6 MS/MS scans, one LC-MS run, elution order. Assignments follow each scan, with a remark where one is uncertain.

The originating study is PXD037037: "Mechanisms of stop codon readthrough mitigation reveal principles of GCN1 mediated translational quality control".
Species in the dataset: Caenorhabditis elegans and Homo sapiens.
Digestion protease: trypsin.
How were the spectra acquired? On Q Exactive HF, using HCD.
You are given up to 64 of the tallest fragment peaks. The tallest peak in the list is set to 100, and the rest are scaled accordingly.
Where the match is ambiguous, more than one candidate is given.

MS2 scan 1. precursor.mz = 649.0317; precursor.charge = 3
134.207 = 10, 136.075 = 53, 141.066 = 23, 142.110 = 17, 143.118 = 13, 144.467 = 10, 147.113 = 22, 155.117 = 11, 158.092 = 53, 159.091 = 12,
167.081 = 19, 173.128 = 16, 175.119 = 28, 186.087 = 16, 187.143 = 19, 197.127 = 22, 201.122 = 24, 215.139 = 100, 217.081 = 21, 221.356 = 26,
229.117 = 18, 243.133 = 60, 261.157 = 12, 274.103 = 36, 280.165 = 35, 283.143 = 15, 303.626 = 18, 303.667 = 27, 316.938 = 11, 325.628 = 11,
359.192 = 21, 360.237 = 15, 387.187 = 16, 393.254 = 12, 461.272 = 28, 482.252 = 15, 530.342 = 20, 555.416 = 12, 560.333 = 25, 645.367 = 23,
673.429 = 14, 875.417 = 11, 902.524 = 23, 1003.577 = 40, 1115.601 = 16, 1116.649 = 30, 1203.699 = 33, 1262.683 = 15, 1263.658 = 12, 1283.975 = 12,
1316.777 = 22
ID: IESEGLLSLTTQLVK[+57.0215]EK
Probability correct: 70%
Annotated peaks:
ion	m/z
y1	147.11
y3	461.27
y4	560.33
y5	673.43
y7	902.52
y8	1003.58
y9	1116.65
y10	1203.70
y11	1316.78
b2	243.13
a2	215.14
int. SEG	274.10
int. SEGL	387.19

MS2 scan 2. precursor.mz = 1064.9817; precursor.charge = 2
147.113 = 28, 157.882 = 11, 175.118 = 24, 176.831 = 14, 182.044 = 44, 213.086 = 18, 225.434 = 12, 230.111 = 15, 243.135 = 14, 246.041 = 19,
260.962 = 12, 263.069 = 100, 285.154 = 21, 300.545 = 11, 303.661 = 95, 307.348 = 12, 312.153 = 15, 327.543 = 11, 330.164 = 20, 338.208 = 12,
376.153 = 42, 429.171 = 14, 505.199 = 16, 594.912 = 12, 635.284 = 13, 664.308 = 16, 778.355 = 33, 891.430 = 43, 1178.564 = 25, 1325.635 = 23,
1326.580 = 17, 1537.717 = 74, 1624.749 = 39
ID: DM[+15.9949]LESPDFSTVLNTC[+57.0215]LN[+0.9840]R
Probability correct: 95%
Stretches of unproven order: D1-M2, P6-D7, S9-V11, T14-N17
Annotated peaks:
ion	m/z
y1	175.12
y5	664.31
y6	778.36
y7	891.43
y10	1178.56
y11	1325.64
y13	1537.72
y14	1624.75
b2	263.07
b3	376.15
b4	505.20
b3-CH4SO	312.15
int. PD	213.09
int. LE	243.14
int. LES	330.16

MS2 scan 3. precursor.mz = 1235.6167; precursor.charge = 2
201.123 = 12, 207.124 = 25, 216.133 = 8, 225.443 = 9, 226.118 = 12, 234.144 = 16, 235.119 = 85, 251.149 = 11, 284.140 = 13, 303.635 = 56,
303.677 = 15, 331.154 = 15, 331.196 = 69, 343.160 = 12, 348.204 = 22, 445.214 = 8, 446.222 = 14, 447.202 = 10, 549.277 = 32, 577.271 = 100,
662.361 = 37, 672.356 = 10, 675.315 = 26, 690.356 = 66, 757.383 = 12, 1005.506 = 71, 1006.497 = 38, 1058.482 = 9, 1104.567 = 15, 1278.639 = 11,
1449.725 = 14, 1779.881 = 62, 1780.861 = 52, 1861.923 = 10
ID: DINPHIPQYISSVPWYIDPSK isolated at M+1
Probability correct: 50%
Other possibilities: DINPHIPQ[+0.9840]YISSVPWYIDPSK (40%)
The extra dalton could be deamidation or an isotope peak.
Annotated peaks, assuming the first:
ion	m/z
y2	234.14
y3	331.20
y4	446.22
y8	1005.51
y9	1104.57
y15	1779.88
b3	343.16
b5	577.27
b6	690.36
b11	1278.64
y2-H2O	216.13
a2	201.12
a5	549.28
a6	662.36
int. PH-CO	207.12
int. PQ	226.12
int. PH	235.12
int. HI	251.15
int. PW	284.14
int. PHI	348.20
int. PWY	447.20
int. PWYID	675.32

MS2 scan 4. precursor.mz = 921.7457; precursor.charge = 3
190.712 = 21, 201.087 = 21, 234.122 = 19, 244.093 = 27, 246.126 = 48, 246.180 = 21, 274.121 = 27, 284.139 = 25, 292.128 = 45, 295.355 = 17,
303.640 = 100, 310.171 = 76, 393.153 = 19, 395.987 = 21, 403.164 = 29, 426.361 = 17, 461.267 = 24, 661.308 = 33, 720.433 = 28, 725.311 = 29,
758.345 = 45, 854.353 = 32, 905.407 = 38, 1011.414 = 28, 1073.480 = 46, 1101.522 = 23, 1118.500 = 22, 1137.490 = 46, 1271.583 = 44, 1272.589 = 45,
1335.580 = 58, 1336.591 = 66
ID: C[+57.0215]LEAGINFMVYQPTPWEAASDSM[+15.9949]K isolated at M+2
Probability correct: 85%
Stretches of unproven order: C1-L2, A4-N7, M9-Q12, P13-T14, P15-W16, S20-K24
Annotated peaks:
ion	m/z
y5++	292.13
y7	725.31
y8	854.35
y10	1137.49
y12	1335.58
b2	274.12
b3	403.16
b7	758.35
b8	905.41
y10-CH4SO	1073.48
y12-CH4SO	1271.58
b10-NH3	1118.50
a2	246.13
y12-CH4SO isotope	1272.59
y12 isotope	1336.59

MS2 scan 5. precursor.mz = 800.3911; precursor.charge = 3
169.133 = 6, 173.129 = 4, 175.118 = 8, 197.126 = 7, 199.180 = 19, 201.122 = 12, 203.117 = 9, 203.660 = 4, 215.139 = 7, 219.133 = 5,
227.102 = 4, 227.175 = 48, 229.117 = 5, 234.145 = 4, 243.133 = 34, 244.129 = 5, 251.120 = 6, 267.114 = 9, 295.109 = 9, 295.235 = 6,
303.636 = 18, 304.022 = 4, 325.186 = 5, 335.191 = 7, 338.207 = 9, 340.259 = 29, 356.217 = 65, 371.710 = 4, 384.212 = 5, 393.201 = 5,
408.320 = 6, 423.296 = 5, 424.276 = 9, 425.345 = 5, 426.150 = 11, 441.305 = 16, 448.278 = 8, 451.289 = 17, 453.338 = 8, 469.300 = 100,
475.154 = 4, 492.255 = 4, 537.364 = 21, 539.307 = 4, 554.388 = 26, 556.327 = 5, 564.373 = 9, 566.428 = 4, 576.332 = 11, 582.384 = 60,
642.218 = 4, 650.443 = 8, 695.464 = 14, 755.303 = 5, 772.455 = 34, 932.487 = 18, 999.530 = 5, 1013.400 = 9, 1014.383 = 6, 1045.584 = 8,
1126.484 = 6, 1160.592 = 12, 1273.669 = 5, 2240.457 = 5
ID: M[+15.9949]FMSELSGNIIDIC[+57.0215]PVGALTSK
Probability correct: 85%
Other possibilities: MFM[+15.9949]SELSGNIIDIC[+57.0215]PVGALTSK (10%)
The peaks do not settle the modification site.
Stretches of unproven order: M1-F2, S4-E5, S7-N9, G17-A18, S21-K22
Annotated peaks, assuming the first:
ion	m/z
y2	234.15
y3	335.19
y4	448.28
y6	576.33
y7++	338.21
y8	772.46
y9	932.49
y10	1045.58
y11	1160.59
y12	1273.67
b2	295.11
b3	426.15
b5	642.22
b6	755.30
b9	1013.40
b10	1126.48
a2	267.11
int. PVGA	325.19

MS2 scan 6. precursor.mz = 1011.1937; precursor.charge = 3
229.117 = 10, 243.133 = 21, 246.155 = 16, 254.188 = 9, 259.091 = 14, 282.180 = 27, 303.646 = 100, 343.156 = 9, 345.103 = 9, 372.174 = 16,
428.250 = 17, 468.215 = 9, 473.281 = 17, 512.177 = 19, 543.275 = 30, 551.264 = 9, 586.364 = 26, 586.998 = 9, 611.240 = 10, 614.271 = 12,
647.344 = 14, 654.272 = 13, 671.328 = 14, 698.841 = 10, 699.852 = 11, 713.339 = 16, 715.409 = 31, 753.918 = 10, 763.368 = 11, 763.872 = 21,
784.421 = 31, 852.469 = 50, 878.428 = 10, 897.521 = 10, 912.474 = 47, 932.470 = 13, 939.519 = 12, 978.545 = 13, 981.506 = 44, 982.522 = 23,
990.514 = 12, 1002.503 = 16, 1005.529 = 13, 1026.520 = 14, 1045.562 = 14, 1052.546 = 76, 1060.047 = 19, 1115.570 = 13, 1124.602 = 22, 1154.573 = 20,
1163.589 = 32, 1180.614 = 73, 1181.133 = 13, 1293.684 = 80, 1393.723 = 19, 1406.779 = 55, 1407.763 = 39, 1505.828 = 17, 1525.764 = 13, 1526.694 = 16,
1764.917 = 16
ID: K[+58.0055]LEDQLQGGQLEEVILQAEHELNLAR
Probability correct: 35%
Annotated peaks:
ion	m/z
y2	246.16
y4	473.28
y5	586.36
y6	715.41
y7	852.47
y8	981.51
y9	1052.55
y10	1180.61
y11	1293.68
y11++	647.34
y12	1406.78
y13	1505.83
y19++	1060.05
b13++	763.87
b17++	990.51
b24++	1393.72
y10-NH3	1163.59
y20-NH3++	1115.57
b2-H2O	282.18
p-NH3+++	1005.53
int. EV	229.12
int. LE	243.13
int. EE	259.09
int. LEE	372.17